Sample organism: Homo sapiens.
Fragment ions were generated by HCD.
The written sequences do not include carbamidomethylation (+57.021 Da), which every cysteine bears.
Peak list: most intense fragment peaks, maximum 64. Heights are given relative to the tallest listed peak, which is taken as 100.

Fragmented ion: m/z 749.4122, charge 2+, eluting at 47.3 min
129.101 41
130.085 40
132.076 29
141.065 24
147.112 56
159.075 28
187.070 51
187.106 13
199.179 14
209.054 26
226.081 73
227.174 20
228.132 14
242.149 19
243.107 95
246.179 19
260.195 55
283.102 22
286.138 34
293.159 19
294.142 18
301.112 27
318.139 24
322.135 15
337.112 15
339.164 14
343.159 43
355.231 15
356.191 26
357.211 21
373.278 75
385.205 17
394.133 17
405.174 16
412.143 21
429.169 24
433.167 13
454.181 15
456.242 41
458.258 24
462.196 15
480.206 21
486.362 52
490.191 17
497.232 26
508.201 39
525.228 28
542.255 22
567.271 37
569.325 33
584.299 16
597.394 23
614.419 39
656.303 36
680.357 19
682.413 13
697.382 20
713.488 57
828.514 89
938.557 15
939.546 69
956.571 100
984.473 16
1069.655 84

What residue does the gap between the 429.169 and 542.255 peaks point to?
The spacing comes out at 113.086. That corresponds to leucine or isoleucine (L/I), residue mass 113.084.

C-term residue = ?
The residue is lysine (K).

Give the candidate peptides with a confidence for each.
#1 GENQLQDVQILLK: confident, 99%

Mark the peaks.
147.11 → y1 +K
260.20 → y2 +L
373.28 → y3 +L
486.36 → y4 +I
614.42 → y5 +Q
713.49 → y6 +V
828.51 → y7 +D
956.57 → y8 +Q
1069.66 → y9 +L
187.07 → b2 +GE
301.11 → b3 +N
429.17 → b4 +Q
542.26 → b5 +L
129.10 → y1-H2O
130.09 → y1-NH3
597.39 → y5-NH3
938.56 → y8-H2O
939.55 → y8-NH3
283.10 → b3-H2O
412.14 → b4-NH3
525.23 → b5-NH3
159.08 → a2
199.18 → IL-CO internal
227.17 → IL internal
228.13 → VQ internal
242.15 → QL internal
243.11 → NQ internal
343.16 → QDV internal
355.23 → QIL internal
356.19 → NQL internal
456.24 → LQDV internal

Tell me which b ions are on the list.
b2, b3, b4 and b5.

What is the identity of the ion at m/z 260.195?
Ion y2 is the peak at m/z 260.195: the last 2 residues (LK), charge 1+.

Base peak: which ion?
The peak at m/z 956.571 is y8: the last 8 residues (QDVQILLK), charge 1+.